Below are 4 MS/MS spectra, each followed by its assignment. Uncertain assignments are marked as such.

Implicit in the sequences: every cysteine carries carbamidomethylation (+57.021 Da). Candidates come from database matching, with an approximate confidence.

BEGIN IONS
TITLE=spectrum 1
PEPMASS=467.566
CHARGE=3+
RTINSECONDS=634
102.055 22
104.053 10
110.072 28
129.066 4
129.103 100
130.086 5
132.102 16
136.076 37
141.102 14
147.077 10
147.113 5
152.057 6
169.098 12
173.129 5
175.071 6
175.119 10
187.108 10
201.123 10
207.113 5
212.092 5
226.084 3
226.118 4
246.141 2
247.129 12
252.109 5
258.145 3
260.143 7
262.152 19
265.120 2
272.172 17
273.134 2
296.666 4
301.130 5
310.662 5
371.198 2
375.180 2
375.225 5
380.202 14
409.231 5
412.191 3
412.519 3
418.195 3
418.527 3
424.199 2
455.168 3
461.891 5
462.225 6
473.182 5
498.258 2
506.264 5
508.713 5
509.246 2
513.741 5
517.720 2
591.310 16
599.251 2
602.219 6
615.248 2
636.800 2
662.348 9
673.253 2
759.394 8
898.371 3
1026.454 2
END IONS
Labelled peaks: 175.119 [y1 +R], 262.152 [y2 +S], 636.800 [y11^2], 418.195 [b4], 226.118 [b2-18], 461.891 [prec-17^3], 104.053 [immonium M], 462.225 [prec-17^3 isotope]
Leading candidate: KDSSSVIQFM(ox)SR
Confidence: very weak, 35%
Other contenders: something unlisted - moderate, 65%

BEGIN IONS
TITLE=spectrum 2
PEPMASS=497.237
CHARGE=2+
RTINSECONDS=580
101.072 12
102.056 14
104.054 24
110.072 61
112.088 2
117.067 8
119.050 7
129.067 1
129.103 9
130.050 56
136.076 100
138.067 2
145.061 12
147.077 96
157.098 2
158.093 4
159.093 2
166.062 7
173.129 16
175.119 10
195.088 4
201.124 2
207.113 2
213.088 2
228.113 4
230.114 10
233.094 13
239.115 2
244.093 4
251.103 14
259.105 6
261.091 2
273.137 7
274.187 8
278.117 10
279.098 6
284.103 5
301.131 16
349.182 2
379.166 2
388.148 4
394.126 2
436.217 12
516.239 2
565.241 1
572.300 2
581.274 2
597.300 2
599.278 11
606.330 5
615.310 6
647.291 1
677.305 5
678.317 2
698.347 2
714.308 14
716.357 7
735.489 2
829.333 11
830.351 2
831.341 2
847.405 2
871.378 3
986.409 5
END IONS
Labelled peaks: nothing assigned
Leading candidate: no reliable match

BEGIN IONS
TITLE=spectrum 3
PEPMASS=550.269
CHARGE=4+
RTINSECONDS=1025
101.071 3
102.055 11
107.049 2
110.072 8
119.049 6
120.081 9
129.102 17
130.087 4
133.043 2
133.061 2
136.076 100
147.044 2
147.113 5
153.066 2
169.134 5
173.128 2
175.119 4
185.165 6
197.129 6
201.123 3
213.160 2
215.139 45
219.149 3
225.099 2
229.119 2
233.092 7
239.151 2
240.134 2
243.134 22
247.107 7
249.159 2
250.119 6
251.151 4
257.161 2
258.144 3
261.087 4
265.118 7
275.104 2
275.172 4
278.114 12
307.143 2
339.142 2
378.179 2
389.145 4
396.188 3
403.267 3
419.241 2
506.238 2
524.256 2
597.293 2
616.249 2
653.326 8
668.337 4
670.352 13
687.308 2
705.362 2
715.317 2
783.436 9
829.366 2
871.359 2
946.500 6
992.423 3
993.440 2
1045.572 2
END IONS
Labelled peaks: nothing assigned
Leading candidate: no reliable match

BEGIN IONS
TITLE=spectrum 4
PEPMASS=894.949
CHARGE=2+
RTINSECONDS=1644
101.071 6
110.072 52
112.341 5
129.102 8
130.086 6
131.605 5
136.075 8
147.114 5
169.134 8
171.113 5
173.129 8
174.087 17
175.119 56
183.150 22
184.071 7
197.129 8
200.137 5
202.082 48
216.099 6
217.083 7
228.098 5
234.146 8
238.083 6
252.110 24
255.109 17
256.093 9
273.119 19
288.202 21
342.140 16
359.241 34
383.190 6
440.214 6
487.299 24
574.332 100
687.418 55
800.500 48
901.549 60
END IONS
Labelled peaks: nothing assigned
Leading candidate: not identified

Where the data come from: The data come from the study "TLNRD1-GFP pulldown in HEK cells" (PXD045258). The sample under study is from Homo sapiens. Sample conditions: strain: HEK293T; material: cell lysate; genotype: transient expression of GFP-TLNRD1; treatment: GFP-TLNRD1 bait; medium: DMEM with 10% fetal bovine serum; extract: GFP-Trap pulldown. Enzymatic digestion was performed using trypsin. MS instrument: Orbitrap Fusion Lumos | fragmentation: HCD.